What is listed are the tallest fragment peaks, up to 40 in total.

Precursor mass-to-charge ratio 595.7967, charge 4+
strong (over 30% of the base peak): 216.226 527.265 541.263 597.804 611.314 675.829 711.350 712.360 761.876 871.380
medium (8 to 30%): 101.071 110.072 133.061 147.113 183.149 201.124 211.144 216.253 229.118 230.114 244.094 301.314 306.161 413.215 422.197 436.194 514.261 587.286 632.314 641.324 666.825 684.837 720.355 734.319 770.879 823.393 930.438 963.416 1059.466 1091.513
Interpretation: GDRQYNHPILSSATQTPTHEK, 0.99
Modified residues: none
Calculated mass: 2379.1567 Da
Precursor error: +0.4 ppm
Share of listed intensity explained: 71%
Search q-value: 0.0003
Source protein: Protein shisa-6 (Shisa6, Q3UH99)
Neutral mass: 2379.158 Da
Order not fixed by the main ion series: G1-N6, P8-I9, H19-E20
Peak identities: 611.314 y5+, 712.360 y6+, 541.263 b9++, 871.380 b7+, 761.876 b14-H2O++, 711.350 b13-H2O++, 597.804 b10++, 675.829 b12-H2O++, 684.837 b12++, 632.314 b11-H2O++, 110.072 H immonium, 720.355 b13++, 306.161 y5++, 101.071 Q immonium, 436.194 b7++, 641.324 b11++, 514.261 y4+, 201.124 int. LS, 413.215 y3+, 183.149 int. PI-CO, 770.879 b14++, 734.319 b6+, 823.393 y7-NH3+, 147.113 y1+, 211.144 int. PI, 230.114 int. TQ

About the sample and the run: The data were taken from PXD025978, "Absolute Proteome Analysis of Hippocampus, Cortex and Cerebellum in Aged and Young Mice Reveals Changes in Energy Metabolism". The sample analysed here came from Mus musculus. The sample: strain: C57BL/10J; extract: SDS lysate, MED FASP LysC and trypsin digest. For digestion, trypsin was used. Spectra were acquired by HCD fragmentation; the instrument was Q Exactive HF.